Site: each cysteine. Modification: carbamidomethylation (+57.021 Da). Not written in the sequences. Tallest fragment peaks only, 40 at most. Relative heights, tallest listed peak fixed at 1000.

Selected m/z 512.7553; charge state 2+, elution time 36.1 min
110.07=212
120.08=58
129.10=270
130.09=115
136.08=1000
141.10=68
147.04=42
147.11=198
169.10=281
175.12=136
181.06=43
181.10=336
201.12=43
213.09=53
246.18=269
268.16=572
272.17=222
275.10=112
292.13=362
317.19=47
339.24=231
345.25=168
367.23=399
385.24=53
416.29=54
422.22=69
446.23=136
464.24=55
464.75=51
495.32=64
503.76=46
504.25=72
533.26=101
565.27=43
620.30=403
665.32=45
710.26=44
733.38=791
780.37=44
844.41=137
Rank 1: YQLSSEAAR - near certain, 99%
Chemical formula: C43H69N13O16
Calculated monoisotopic mass: 1023.4985 Da
Precursor mass error: -2.4 ppm
Share of listed intensity explained: 43%
Bonds covered: 5 of 8
Measured neutral mass: 1023.496 Da
Peak annotations:
136.08  immonium Y
733.38  y7
620.30  y6
292.13  b2
844.41  y8-17
175.12  y1
275.10  b2-17
533.26  y5
422.22  y8-18^2
317.19  y3
201.12  LS internal

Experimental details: Taxon: Cricetulus griseus. Conditions of this sample: strain: CHO-K1 (monoclonal antibody producing); material: cells; medium: SFM-II; treatment: temperature shift to 31 °C. Proteins were proteolysed with trypsin. These are HCD spectra acquired on Orbitrap Eclipse.